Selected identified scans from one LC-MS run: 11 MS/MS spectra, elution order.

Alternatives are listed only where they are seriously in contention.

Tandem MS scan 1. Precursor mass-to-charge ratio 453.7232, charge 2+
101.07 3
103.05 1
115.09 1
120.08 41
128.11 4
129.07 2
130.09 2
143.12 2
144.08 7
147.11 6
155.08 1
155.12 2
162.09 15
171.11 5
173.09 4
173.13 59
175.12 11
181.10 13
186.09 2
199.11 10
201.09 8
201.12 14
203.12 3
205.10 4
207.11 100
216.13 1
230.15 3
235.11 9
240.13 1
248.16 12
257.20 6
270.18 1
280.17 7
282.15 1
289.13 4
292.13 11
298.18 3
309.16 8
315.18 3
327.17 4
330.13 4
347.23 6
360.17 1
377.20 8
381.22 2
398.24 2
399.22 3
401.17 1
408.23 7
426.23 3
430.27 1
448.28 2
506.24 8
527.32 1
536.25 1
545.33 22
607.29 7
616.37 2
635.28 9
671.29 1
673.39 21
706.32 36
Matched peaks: 173.13 is a2, 175.12 is y1, 201.12 is b2, 289.13 is y2-NH3, 330.13 is int. AEE, 360.17 is y3-NH3, 377.20 is y3, 401.17 is int. AEEA, 506.24 is y4, 635.28 is y5, 706.32 is y6
First choice: SLAEEAMR (confidence 99%)
Probable co-eluting peptide: SFGAPTVTK/2 at m/z 454.25, with 147.11 is y1, 235.11 is b2, 248.16 is y2, 292.13 is b3, 347.23 is y3, 448.28 is y4, 545.33 is y5, 616.37 is y6, 673.39 is y7

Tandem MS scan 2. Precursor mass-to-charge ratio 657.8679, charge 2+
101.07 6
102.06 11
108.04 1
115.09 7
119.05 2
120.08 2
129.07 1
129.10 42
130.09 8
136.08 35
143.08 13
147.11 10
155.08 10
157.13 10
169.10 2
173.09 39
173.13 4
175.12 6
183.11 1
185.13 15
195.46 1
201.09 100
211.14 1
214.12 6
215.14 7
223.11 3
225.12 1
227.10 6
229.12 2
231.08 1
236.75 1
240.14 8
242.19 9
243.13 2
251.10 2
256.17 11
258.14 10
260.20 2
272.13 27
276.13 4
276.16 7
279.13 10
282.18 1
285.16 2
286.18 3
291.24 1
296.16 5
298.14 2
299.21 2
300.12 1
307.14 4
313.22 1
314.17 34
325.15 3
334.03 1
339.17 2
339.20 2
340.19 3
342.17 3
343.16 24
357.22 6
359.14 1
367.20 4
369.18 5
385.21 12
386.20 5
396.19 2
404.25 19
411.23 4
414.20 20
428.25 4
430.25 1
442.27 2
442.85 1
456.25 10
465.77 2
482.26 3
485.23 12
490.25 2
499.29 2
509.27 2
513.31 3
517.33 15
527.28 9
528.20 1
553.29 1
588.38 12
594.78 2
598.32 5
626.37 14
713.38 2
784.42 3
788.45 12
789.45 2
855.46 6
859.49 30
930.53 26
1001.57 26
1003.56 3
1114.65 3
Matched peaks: 102.06 is imm. E, 115.09 is int. AA-CO, 129.10 is y1-H2O, 130.09 is y1-NH3, 143.08 is int. AA, 147.11 is y1, 157.13 is int. IA-CO, 173.09 is a2, 185.13 is int. IA, 201.09 is b2, 214.12 is int. AAA, 215.14 is int. EI-CO, 225.12 is int. EI-H2O, 242.19 is int. LK, 243.13 is int. EI, 256.17 is int. IAA, 258.14 is y2-H2O, 272.13 is int. AAE, 276.16 is y2, 286.18 is a3, 296.16 is b3-H2O, 313.22 is int. ALK, 314.17 is b3, 343.16 is int. AAAE, 357.22 is a4, 367.20 is b4-H2O, 385.21 is b4, 404.25 is y3, 428.25 is a5, 430.25 is y8^2, 442.27 is int. ALKE, 456.25 is b5, 465.77 is y9^2, 499.29 is a6, 509.27 is b6-H2O, 517.33 is y4, 527.28 is b6, 588.38 is y5, 788.45 is y7, 859.49 is y8, 930.53 is y9, 1001.57 is y10, 1114.65 is y11
First choice: AEIAAAEAALKEK (confidence 99%)

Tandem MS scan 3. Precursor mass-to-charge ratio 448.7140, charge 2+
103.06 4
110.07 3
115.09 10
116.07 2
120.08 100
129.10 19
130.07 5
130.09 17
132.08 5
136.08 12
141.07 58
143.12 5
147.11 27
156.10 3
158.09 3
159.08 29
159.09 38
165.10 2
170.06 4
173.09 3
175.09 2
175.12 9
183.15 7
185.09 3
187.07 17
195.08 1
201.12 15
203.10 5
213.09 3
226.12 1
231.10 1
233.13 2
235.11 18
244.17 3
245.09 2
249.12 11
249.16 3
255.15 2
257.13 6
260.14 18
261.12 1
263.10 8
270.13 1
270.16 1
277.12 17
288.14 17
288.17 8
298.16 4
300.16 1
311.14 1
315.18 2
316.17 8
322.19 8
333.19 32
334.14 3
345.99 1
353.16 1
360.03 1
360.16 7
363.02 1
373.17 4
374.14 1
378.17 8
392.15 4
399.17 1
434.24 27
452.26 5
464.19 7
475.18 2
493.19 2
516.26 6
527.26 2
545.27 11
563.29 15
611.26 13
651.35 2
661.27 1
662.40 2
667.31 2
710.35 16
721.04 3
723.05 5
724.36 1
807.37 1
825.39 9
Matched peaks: 120.08 is imm. F, 129.10 is y1-H2O, 130.09 is y1-NH3, 147.11 is y1, 159.08 is a2, 159.09 is imm. W, 187.07 is b2, 203.10 is int. ET-CO, 213.09 is int. ET-H2O, 231.10 is int. ET, 235.11 is int. DF-CO, 249.12 is int. FE-CO, 260.14 is int. TW-CO, 263.10 is int. DF, 270.13 is int. TW-H2O, 277.12 is int. FE, 288.14 is int. TW, 315.18 is y2-H2O, 316.17 is y2-NH3, 333.19 is y2, 334.14 is b3, 360.16 is int. FET-H2O, 374.14 is int. DFE-H2O, 378.17 is int. FET, 392.15 is int. DFE, 434.24 is y3, 493.19 is int. DFET, 545.27 is y4-H2O, 563.29 is y4, 710.35 is y5, 807.37 is y6-H2O, 825.39 is y6
First choice: ADFETWK (confidence 99%)

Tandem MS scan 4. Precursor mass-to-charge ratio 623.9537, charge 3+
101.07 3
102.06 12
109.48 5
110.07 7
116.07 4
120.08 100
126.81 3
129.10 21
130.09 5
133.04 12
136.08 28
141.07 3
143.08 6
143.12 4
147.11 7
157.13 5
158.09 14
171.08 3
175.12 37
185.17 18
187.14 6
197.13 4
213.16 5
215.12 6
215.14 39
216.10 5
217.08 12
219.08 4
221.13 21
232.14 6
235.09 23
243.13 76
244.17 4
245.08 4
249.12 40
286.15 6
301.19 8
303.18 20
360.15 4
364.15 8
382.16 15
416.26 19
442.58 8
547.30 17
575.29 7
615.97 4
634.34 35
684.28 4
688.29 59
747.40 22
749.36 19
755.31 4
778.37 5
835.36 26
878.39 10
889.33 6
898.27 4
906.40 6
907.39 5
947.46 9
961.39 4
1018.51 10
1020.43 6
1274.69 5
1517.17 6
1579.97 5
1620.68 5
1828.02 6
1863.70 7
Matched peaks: 102.06 is imm. E, 120.08 is imm. F, 158.09 is y1-NH3, 175.12 is y1, 215.12 is y2-NH3, 216.10 is int. NT, 217.08 is b2, 219.08 is int. SM, 232.14 is y2, 245.08 is int. ED, 286.15 is y3-NH3, 303.18 is y3, 416.26 is y4, 547.30 is y5, 634.34 is y6, 688.29 is b6, 749.36 is y7, 835.36 is b7, 906.40 is b8, 1020.43 is b9, 1620.68 is b15-H2O
First choice: TDRAEDFANTDSMIAGR (confidence 99%)

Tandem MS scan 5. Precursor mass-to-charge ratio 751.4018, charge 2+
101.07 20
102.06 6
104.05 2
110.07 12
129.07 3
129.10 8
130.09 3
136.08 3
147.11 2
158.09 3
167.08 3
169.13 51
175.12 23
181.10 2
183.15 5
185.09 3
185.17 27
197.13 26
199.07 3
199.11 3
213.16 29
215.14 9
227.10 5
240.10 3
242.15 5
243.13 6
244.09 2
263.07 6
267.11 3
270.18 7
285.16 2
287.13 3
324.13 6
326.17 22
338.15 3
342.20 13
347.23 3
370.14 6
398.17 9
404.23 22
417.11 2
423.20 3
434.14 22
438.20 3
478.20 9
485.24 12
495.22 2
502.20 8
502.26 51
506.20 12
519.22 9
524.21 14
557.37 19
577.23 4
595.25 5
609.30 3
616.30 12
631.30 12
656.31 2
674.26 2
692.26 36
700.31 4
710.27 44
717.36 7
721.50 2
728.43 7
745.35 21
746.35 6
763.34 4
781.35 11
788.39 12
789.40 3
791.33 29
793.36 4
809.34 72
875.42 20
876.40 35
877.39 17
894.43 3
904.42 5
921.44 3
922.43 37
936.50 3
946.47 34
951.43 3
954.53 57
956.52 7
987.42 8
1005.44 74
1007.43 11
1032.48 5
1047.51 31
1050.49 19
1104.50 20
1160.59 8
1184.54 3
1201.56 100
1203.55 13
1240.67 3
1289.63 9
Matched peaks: 102.06 is imm. E, 158.09 is y1-NH3, 175.12 is y1, 185.17 is a2, 213.16 is b2, 342.20 is b3, 404.23 is y4, 616.30 is y6, 717.36 is y7, 788.39 is y8, 875.42 is y9, 946.47 is y10, 1047.51 is y11, 1160.59 is y12, 1289.63 is y13
First choice: VLELTASATPDAGTR (confidence 99%)

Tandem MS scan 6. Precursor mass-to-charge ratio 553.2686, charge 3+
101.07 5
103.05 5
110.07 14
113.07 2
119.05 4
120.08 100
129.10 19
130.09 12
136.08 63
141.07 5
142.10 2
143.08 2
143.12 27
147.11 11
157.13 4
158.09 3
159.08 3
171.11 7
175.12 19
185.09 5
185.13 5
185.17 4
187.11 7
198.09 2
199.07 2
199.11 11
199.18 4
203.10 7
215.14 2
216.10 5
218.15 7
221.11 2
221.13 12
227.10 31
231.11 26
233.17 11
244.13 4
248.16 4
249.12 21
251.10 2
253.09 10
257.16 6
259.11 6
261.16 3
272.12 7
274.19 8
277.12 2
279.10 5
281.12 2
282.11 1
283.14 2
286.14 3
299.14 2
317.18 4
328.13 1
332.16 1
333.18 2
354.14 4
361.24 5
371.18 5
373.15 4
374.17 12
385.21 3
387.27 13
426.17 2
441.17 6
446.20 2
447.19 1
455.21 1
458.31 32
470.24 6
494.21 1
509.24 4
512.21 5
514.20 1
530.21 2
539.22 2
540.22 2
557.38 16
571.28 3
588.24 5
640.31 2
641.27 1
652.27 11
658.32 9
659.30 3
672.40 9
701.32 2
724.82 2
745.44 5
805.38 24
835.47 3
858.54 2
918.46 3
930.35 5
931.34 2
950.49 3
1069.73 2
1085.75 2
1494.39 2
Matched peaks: 110.07 is imm. H, 120.08 is imm. F, 129.10 is y1-H2O, 130.09 is y1-NH3, 147.11 is y1, 218.15 is y2, 249.12 is a2, 259.11 is b2-H2O, 277.12 is b2, 333.18 is y3, 354.14 is int. THD, 373.15 is b3-H2O, 441.17 is int. STHD, 470.24 is y4, 571.28 is y5, 640.31 is y6-H2O, 658.32 is y6, 805.38 is y7, 918.46 is y8
First choice: EFNTTFIFSTHDAK (confidence 99%)

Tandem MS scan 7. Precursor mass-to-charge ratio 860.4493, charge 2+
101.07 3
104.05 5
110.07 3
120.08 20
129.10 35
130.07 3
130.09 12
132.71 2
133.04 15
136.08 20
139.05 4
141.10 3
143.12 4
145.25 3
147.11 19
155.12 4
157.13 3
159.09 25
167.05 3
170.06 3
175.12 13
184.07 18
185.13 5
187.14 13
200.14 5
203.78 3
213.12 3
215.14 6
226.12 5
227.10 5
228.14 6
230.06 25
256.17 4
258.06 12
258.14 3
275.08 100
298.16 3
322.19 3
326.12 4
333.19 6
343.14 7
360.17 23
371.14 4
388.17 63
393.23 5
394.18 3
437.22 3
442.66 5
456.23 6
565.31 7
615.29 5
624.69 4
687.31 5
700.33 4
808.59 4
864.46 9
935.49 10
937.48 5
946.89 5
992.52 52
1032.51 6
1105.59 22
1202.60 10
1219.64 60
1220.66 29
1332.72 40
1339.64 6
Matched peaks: 120.08 is imm. F, 133.04 is a1, 175.12 is y1, 200.14 is int. NI-CO, 228.14 is int. NI, 258.06 is b2-NH3, 275.08 is b2, 322.19 is y2, 360.17 is a3, 371.14 is b3-NH3, 388.17 is b3, 393.23 is y3, 565.31 is y5, 615.29 is b5, 864.46 is y8, 935.49 is y9, 992.52 is y10, 1219.64 is y12, 1332.72 is y13
First choice: C(cam)NIINLGAGLETAAFR (confidence 99%)

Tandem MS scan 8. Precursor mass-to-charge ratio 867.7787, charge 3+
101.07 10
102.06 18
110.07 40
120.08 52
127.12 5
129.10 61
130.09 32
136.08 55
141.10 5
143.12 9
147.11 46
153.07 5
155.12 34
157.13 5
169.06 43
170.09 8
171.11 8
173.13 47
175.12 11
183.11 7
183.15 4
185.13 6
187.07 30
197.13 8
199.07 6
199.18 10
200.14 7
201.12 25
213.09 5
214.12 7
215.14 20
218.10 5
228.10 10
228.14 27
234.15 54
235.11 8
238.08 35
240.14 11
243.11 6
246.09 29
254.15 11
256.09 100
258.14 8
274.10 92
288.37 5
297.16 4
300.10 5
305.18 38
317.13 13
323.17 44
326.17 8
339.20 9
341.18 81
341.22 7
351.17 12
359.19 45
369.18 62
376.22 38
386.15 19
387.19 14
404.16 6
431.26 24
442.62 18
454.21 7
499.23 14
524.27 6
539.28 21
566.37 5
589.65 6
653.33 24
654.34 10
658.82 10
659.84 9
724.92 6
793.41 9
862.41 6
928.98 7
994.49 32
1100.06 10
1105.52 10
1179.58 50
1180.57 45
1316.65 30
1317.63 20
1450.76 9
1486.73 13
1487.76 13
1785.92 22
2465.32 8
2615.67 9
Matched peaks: 101.07 is imm. Q, 102.06 is a1, 110.07 is imm. H, 129.10 is y1-H2O, 130.09 is y1-NH3, 136.08 is imm. Y, 143.12 is int. GL-CO, 147.11 is y1, 169.06 is b2-H2O, 171.11 is int. GL, 173.13 is int. SI-CO, 183.11 is int. SI-H2O, 187.07 is b2, 200.14 is int. IN-CO, 201.12 is int. SI, 214.12 is int. VN, 218.10 is int. NM-CO, 228.14 is int. IN, 234.15 is y2, 235.11 is int. YA, 240.14 is int. GSI-H2O, 243.11 is int. GQG, 246.09 is int. NM, 256.09 is b3-H2O, 258.14 is int. GSI, 274.10 is b3, 305.18 is y3, 317.13 is int. NMA, 341.22 is int. IIN, 359.19 is y4-NH3, 369.18 is b4-H2O, 376.22 is y4, 387.19 is b4, 404.16 is int. NMAS, 539.28 is y5, 653.33 is y6, 658.82 is y13^2, 793.41 is y16^2, 928.98 is y19^2, 994.49 is y10, 1105.52 is y11-NH3, 1179.58 is y12, 1316.65 is y13, 1486.73 is y15, 1785.92 is y18
First choice: EGSIINMASIVGLHGQGGQVNYAASK (confidence 99%)

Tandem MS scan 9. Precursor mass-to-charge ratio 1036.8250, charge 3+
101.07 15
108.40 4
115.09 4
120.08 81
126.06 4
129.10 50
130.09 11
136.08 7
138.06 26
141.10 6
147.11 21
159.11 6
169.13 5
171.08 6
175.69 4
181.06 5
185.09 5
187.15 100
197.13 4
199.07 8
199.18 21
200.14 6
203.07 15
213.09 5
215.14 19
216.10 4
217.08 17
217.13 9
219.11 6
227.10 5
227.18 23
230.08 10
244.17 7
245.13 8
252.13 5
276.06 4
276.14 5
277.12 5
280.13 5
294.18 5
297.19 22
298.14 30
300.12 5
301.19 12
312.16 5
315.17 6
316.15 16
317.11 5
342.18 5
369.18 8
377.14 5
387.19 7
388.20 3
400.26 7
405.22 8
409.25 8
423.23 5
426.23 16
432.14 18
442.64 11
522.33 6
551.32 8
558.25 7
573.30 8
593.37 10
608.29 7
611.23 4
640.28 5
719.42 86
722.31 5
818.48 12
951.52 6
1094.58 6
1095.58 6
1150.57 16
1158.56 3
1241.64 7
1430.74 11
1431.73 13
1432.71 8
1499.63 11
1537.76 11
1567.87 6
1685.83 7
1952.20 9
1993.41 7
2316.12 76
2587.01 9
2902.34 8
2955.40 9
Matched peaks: 101.07 is imm. Q, 120.08 is imm. F, 129.10 is y1-H2O, 130.09 is y1-NH3, 147.11 is y1, 187.15 is a2, 197.13 is b2-H2O, 215.14 is b2, 294.18 is y2, 297.19 is int. PAK, 317.11 is int. SDN, 342.18 is int. FPP, 377.14 is int. NDF, 405.22 is y3-H2O, 423.23 is y3, 426.23 is int. PAKE, 432.14 is int. SDND, 551.32 is y4, 558.25 is int. PPFTD, 719.42 is y6, 818.48 is y7, 1094.58 is y9, 1158.56 is y20^2, 2316.12 is y20
First choice: TISDNDFPPFTDSSNTQFFEVPAKEFK (confidence 90%)
Probable co-eluting peptide: ESVAFGATDELSGVDALYVK/2 at m/z 1036.02, with 217.08 is b2, 316.15 is b3, 409.25 is y3, 522.33 is y4, 593.37 is y5, 951.52 is y9

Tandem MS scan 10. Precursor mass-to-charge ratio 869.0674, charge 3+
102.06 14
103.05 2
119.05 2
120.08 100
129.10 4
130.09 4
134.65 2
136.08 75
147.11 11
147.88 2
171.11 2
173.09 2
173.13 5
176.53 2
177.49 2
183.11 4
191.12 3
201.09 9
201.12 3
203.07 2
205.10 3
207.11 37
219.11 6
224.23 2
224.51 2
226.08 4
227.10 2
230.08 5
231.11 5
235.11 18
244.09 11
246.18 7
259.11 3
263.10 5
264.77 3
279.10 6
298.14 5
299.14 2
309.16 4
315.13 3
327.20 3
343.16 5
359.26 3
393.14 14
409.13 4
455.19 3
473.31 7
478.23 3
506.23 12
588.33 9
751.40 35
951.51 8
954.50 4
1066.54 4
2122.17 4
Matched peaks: 102.06 is imm. E, 120.08 is imm. F, 129.10 is y1-H2O, 130.09 is y1-NH3, 136.08 is imm. Y, 147.11 is y1, 173.09 is int. AE-CO, 173.13 is int. SI-CO, 183.11 is int. SI-H2O, 191.12 is int. FA-CO, 201.09 is int. AE, 201.12 is int. SI, 203.07 is int. DS, 205.10 is int. GF, 207.11 is a2, 219.11 is int. FA, 226.08 is int. EN-H2O, 230.08 is int. DN, 235.11 is b2, 244.09 is int. EN, 246.18 is y2, 263.10 is int. FD, 279.10 is int. YD, 315.13 is int. AEN, 327.20 is int. NLV, 343.16 is int. DNL, 359.26 is y3, 393.14 is int. YDN, 455.19 is b4, 473.31 is y4, 506.23 is int. IYDN, 588.33 is y5, 751.40 is y6, 951.51 is y8, 1066.54 is y9
First choice: AYYGFFAENEAEFDSIYDNLVK (confidence 90%)

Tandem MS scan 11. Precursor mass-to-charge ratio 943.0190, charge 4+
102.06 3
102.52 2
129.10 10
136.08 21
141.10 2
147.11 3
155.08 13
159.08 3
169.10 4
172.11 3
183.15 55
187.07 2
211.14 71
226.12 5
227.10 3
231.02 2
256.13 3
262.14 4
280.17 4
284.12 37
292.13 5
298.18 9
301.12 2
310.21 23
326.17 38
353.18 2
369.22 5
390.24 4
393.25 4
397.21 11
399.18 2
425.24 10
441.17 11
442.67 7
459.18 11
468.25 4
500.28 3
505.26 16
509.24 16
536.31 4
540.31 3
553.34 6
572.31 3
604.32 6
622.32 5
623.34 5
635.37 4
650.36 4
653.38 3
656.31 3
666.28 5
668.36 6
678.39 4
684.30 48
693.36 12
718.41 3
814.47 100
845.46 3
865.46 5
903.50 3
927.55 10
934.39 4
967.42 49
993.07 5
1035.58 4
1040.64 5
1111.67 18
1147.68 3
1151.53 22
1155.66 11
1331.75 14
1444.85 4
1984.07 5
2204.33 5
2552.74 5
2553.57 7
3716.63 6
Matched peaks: 102.06 is imm. E, 129.10 is y1-H2O, 136.08 is imm. Y, 141.10 is int. AP-CO, 147.11 is y1, 155.08 is int. PG, 159.08 is b2, 169.10 is int. AP, 183.15 is int. PI-CO, 187.07 is int. GE, 211.14 is int. PI, 226.12 is int. PGA, 227.10 is int. EP, 262.14 is y2, 280.17 is int. PLS-H2O, 284.12 is int. GEP, 292.13 is int. GYA, 298.18 is int. PLS, 301.12 is int. GGGE, 310.21 is int. PIV, 326.17 is int. PLD, 390.24 is y3, 397.21 is int. PGEI, 425.24 is int. VPLD, 441.17 is b6-H2O, 459.18 is b6, 468.25 is int. PGEIA, 505.26 is y4, 509.24 is int. PGAPGE, 536.31 is int. PLDPL, 540.31 is int. PLSLE, 553.34 is int. PLVDK, 604.32 is y5, 623.34 is int. PLDPLS, 635.37 is int. PIVPLD, 653.38 is int. PLSLEL, 666.28 is b9-H2O, 668.36 is int. PLVDKD, 684.30 is b9, 814.47 is y7, 903.50 is y36^4, 927.55 is y8, 967.42 is b12, 1040.64 is y9, 1111.67 is y10, 1151.53 is b14, 1331.75 is y12, 1444.85 is y13
First choice: TGGGGEPGAPGEIAPIVPLDPLSLELGYALIPLVDKDK (confidence 90%)

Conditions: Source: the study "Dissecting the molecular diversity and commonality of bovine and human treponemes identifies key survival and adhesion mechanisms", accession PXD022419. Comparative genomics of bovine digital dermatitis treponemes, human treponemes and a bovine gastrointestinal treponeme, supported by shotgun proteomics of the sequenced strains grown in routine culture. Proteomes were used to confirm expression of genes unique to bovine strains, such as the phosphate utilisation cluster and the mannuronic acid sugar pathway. Experimental condition: organism: Treponema sp. T19; material: cell pellet. Proteolytic enzyme: trypsin. Acquisition was done on Q Exactive.